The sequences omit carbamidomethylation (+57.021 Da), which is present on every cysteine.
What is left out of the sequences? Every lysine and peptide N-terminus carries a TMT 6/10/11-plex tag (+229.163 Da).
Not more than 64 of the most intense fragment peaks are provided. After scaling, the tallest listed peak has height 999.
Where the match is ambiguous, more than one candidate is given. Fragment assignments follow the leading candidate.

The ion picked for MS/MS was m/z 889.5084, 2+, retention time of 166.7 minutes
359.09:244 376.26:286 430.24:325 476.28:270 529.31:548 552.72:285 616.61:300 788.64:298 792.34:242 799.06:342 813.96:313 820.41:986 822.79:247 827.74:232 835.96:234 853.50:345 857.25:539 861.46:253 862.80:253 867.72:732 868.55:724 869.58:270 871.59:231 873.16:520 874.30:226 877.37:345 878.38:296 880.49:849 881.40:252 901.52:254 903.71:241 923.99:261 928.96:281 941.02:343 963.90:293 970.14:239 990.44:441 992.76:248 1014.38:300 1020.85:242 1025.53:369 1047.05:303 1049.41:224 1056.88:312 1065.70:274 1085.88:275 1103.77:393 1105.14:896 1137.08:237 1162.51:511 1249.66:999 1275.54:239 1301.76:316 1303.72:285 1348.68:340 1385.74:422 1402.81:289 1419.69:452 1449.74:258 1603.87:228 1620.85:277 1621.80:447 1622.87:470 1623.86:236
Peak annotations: b1 (359.09), b2 (430.24), b3 (529.31), b6 (877.37), prec-H2O^2+ (880.49), y8 (901.52), b7 (990.44), y10 or b9 (1162.51), y11 (1249.66), b10 (1275.54), y12 (1348.68), y13 (1419.69), b13 (1603.87)
Best hit: EAVSNFLTALSLQR
Probability: 99%
Intensity explained: 25%
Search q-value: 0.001
Organism: Homo sapiens
Observed mass: 1777.002 Da
Order not fixed by the main ion series: S4-F6, T8-L10, S11-Q13

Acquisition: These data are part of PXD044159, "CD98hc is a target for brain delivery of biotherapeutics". Material from Homo sapiens was analysed. Proteins were subjected to digestion with trypsin. Instrument: Orbitrap Fusion, CID. Fragment tolerance: 0.5 m/z.